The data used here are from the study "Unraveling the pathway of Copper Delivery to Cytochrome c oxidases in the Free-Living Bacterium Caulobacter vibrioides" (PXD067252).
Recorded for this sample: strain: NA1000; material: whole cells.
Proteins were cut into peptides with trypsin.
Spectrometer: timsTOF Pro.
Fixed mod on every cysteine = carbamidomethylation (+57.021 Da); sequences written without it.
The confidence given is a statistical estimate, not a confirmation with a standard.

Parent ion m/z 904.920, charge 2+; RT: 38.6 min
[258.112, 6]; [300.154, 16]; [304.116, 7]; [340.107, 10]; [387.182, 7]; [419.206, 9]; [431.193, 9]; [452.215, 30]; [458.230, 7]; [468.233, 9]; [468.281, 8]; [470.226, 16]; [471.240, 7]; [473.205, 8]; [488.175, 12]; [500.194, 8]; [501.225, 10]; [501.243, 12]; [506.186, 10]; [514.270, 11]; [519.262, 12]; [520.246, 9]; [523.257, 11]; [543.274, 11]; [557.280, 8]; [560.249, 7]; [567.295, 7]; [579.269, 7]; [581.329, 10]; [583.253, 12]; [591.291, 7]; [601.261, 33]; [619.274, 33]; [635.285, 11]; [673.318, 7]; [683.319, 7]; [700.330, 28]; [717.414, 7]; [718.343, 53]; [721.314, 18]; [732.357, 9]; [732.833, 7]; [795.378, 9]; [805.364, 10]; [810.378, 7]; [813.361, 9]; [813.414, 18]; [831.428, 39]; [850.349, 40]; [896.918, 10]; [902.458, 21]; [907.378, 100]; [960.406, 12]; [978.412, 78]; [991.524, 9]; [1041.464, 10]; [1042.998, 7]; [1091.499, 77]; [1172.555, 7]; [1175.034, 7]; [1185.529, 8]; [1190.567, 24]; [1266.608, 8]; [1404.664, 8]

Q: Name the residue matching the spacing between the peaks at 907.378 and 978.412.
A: The peaks are 71.034 apart, matching alanine (A) with residue mass 71.037.

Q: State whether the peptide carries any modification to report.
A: The answer is no.

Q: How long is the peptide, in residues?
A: Residues: 18.

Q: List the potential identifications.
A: {"DALSTMVLAGESDTGADR": "very high"}

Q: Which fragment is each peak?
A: {"300.154": "b_3", "304.116": "int. SDT", "387.182": "b_4", "470.226": "b_5-H2O", "501.243": "y_5-H2O", "519.262": "y_5", "601.261": "b_6-H2O", "619.274": "b_6", "700.330": "b_7-H2O", "718.343": "b_7", "721.314": "y_7", "813.414": "b_8-H2O", "831.428": "b_8", "850.349": "y_8", "902.458": "b_9", "907.378": "y_9", "960.406": "y_10-H2O", "978.412": "y_10", "1091.499": "y_11", "1172.555": "y_12-H2O", "1190.567": "y_12", "1404.664": "y_14-H2O"}

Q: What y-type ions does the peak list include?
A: y5, y7, y8, y9, y10, y11 and y12.

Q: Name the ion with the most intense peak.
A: The ion y_9 accounts for m/z 907.378: the last 9 residues (GESDTGADR), charge 1+.